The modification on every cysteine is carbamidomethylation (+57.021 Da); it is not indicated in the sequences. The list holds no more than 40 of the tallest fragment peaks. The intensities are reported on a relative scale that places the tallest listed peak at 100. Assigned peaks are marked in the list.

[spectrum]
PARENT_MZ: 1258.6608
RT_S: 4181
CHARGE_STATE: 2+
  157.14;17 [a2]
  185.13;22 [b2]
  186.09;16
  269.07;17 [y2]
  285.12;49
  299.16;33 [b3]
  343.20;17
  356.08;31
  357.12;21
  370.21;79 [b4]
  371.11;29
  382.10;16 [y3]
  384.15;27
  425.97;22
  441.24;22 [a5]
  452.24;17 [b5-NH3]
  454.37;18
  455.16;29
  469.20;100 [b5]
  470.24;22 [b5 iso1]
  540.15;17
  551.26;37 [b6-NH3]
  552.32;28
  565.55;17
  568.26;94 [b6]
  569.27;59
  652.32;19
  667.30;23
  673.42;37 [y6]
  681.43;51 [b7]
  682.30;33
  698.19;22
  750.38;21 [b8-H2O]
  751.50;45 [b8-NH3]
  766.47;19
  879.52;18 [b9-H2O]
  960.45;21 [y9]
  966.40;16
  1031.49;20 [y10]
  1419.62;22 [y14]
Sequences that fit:
  AINAVVISESLPGFSAGETSGFLNK(+8.01), very high, 99%
Calculated mass: 2515.3050 Da; Precursor error: +0.8 ppm; Share of listed intensity explained: 58%; Backbone bonds with an ion: 12 of 24; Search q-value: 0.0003; Protein's organism: Saccharomyces cerevisiae; Residues the ladder does not order: A1-I2, S8-L11, P12-S15, G17-T19, S20-F22, N24-K25

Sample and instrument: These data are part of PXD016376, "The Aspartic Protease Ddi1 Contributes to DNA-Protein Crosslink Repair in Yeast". Sample from Saccharomyces cerevisiae. Sample details: material: chromatin fraction. Peptides were generated by digestion with trypsin. For these measurements the instrument was Orbitrap Fusion and fragmentation was done by HCD. Low-resolution MS/MS; allow 0.5 m/z on fragment masses.